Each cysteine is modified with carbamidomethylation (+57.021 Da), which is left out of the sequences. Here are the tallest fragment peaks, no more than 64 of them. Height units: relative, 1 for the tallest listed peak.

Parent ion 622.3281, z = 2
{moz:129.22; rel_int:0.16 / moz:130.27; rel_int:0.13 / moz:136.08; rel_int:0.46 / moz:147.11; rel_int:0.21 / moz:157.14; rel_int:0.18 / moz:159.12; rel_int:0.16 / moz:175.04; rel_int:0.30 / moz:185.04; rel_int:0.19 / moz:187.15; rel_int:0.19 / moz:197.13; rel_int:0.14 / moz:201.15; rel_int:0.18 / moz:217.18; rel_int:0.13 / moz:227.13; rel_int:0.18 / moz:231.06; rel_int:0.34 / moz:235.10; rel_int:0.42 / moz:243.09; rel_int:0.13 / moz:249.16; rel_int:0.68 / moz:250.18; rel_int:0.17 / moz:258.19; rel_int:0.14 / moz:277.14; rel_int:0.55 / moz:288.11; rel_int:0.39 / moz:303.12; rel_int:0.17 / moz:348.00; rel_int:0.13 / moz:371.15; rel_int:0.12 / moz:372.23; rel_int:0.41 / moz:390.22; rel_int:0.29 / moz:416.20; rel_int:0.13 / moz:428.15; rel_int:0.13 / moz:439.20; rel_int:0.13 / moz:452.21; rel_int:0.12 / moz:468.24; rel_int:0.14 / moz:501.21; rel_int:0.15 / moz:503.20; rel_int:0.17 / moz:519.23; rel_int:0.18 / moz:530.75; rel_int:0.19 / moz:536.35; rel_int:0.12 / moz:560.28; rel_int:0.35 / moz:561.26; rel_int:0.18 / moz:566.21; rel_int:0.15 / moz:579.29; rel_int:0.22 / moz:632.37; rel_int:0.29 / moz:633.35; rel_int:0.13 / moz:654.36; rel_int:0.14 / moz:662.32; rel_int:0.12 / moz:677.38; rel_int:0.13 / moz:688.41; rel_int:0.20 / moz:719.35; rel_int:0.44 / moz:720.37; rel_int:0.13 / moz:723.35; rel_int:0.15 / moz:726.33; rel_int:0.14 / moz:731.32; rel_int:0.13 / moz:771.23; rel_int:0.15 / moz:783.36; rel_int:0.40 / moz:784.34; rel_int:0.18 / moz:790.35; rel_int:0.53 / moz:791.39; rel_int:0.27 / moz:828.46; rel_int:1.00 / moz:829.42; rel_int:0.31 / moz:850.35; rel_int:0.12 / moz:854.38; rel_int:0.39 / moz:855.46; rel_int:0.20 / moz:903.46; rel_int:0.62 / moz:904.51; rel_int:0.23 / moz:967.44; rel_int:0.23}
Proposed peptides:
1. YLLAGM(+15.99)LYQR, 0.99
Modifications: oxidation on M6; Molecular formula: C57H90N14O15S; Calculated mass: 1242.6431 Da; Source protein: Methyltransferase type 11 (Tery_3753, Q10Y69); Neutral mass: 1242.642 Da
Peak identities:
ion	m/z
y1	175.04
y2	303.12
y4	579.29
y5	726.33
y6	783.36
y7	854.38
y8	967.44
b2	277.14
b3	390.22
y1-18	157.14
b3-18	372.23
a2	249.16
y6 iso1	784.34
y7 iso1	855.46

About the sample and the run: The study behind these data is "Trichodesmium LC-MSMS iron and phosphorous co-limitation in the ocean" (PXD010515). This one is from Trichodesmium erythraeum IMS101. Conditions of this sample: strain: IMS101. Peptides were produced with trypsin as the protease. The peptides were measured on Orbitrap Fusion. Fragment m/z values are accurate only to about 0.5.